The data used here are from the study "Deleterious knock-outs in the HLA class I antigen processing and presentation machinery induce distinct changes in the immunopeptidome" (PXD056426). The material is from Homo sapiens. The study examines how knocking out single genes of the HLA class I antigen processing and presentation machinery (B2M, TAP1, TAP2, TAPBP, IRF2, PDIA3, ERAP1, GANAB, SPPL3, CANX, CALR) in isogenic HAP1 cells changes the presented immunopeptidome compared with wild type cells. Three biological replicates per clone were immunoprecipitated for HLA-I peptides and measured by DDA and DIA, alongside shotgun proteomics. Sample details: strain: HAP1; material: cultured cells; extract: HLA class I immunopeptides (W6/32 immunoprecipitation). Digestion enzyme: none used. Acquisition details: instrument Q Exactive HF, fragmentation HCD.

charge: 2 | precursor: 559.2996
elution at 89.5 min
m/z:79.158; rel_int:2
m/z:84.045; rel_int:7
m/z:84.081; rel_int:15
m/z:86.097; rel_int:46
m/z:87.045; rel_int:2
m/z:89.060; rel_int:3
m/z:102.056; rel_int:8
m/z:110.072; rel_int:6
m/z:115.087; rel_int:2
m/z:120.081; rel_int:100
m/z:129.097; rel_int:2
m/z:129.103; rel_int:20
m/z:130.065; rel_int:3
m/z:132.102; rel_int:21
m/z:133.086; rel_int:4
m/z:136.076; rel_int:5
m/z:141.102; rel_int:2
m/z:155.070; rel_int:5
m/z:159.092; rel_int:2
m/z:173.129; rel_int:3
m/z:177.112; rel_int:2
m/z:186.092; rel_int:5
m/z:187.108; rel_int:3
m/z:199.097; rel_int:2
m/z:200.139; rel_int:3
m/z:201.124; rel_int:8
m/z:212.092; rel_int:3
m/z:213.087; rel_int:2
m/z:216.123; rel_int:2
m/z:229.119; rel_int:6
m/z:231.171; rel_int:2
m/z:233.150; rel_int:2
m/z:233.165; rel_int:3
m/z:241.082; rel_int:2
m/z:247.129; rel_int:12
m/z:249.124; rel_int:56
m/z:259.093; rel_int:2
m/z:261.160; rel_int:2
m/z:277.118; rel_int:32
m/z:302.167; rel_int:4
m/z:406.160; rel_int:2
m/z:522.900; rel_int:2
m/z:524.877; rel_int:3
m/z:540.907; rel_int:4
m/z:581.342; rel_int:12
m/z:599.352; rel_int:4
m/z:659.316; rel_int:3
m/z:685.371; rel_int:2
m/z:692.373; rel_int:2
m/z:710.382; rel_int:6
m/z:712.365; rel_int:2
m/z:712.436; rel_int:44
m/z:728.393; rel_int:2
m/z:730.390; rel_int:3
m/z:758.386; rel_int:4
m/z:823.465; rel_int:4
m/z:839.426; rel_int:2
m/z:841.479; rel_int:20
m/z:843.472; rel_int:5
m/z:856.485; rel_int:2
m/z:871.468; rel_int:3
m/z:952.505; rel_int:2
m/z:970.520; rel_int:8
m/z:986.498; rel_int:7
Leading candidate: FEEPRVIDL (0.99)
Chemical formula: C51H80N12O16
Matched intensity: 73%
Backbone bonds with an ion: 7 of 8
Species: Homo sapiens
Identified fragments: imm. E-H2O 84.045, imm. L/I 86.097, imm. E 102.056, imm. F 120.081, y1 132.102, y2-H2O 229.119, internal EE-H2O 241.082, y2 247.129, a2 249.124, internal EE 259.093, b2 277.118, b3 406.160, internal PRVID 581.342, b5 659.316, y6 712.436, a6 730.390, b6 758.386, y7-H2O 823.465, y7 841.479, a7 843.472, b7 871.468, y8-H2O 952.505, y8 970.520, b8 986.498